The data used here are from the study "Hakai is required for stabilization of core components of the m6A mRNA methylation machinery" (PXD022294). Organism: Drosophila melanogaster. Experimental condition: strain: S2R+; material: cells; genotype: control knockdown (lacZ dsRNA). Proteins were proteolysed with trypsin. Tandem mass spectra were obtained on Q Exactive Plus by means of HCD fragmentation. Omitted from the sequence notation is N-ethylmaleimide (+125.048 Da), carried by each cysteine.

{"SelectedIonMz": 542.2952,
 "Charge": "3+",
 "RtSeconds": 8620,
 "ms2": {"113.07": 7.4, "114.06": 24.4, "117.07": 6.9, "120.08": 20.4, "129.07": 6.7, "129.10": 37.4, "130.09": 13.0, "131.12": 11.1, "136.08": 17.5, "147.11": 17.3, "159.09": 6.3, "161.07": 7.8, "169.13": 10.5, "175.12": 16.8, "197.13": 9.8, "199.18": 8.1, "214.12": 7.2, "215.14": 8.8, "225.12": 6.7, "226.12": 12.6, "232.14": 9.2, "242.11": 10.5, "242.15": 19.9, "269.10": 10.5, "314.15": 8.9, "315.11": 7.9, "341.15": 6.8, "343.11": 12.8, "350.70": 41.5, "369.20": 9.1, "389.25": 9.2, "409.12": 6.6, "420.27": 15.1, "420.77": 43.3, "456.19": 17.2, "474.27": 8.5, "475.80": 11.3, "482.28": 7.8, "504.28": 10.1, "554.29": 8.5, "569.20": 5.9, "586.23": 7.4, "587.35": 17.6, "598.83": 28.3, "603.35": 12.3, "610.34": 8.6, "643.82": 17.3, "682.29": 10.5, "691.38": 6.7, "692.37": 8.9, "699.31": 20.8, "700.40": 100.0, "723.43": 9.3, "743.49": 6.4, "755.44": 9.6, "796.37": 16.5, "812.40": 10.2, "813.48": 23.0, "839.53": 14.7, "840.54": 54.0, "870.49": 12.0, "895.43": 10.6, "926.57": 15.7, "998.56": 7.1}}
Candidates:
- SGVNCLILPVDNKK (confidence 0.99)
Modifications: only the fixed ones
Precursor mass error: -1.0 ppm
Share of listed intensity explained: 41%
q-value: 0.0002
Source protein: Lon protease homolog, mitochondrial (Lon, Q7KUT2)
Position in protein: 948-961
Protein's organism: Drosophila melanogaster
Order taken from the database: S1-V3, N4-C5, N12-K13
Explained peaks:
700.40: y6
350.70: y6++
129.10: y1-H2O
813.48: y7
699.31: b6
147.11: y1
456.19: internal-NCL
926.57: y8
130.09: y1-NH3
226.12: b3-H2O
603.35: y5
682.29: b6-NH3
812.40: b7
504.28: y4
389.25: y3
554.29: internal-PVDNK
586.23: b5
117.07: a2
341.15: b4-NH3
691.38: y11++
569.20: b5-NH3